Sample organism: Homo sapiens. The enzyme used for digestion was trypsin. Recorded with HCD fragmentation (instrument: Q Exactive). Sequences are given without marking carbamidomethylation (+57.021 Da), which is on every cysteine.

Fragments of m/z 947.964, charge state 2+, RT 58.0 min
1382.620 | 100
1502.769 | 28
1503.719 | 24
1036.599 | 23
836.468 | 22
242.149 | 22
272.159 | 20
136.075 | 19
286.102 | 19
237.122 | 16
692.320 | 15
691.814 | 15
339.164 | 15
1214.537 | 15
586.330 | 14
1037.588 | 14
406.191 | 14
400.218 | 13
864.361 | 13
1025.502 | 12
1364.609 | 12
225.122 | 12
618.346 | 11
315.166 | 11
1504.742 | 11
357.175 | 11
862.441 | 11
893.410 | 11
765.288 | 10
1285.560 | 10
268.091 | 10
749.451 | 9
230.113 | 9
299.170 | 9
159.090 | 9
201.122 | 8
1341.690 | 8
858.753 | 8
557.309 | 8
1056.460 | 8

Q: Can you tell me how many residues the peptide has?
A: Peptide length = 18 residues.

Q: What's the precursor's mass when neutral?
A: Evaluating 2 × (m/z − 1.00728) gives 1893.913 Da.

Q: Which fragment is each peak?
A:
* 1382.620 = y_13
* 242.149 = b_2
* 272.159 = internal-TGL
* 136.075 = immonium Y
* 692.320 = y_13²⁺ M+1
* 691.814 = y_13²⁺
* 1214.537 = y_11
* 406.191 = y_4
* 400.218 = b_4
* 1364.609 = y_13-H2O
* 225.122 = b_2-NH3
* 618.346 = y_6
* 893.410 = y_8
* 1285.560 = y_12
* 230.113 = internal-QT
* 201.122 = internal-IS
* 1056.460 = y_9

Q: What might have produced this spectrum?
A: LQTGLPAGTYCDVISGDK (almost certain)

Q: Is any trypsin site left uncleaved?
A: No missed sites.

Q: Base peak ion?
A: The identity of the m/z 1382.620 peak is y_13: the last 13 residues (PAGTYCDVISGDK), charge 1+.